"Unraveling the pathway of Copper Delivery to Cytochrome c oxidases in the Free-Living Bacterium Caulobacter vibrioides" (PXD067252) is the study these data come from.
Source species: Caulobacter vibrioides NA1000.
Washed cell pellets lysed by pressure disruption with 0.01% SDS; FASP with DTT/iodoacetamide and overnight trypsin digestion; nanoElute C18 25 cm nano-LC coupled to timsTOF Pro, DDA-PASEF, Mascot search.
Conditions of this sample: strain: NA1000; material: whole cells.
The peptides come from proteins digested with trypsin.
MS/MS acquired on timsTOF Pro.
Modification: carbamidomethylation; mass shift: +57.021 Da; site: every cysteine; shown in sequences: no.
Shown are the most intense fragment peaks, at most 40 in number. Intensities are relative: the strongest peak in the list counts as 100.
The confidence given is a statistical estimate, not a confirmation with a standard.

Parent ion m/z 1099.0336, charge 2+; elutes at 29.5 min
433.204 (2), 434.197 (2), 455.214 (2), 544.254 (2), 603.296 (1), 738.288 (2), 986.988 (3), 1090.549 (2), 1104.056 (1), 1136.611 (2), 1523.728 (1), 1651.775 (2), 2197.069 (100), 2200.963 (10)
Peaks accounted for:
ion	m/z
parent	2197.069
y18^2	986.988
y15	1651.775
y13	1523.728
b6	603.296
Candidates, best first:
1) SHHALGANSFIEDKDTGELR, probability 60%
2) something else, probability 40%
Precursor neutral mass: 2196.053 Da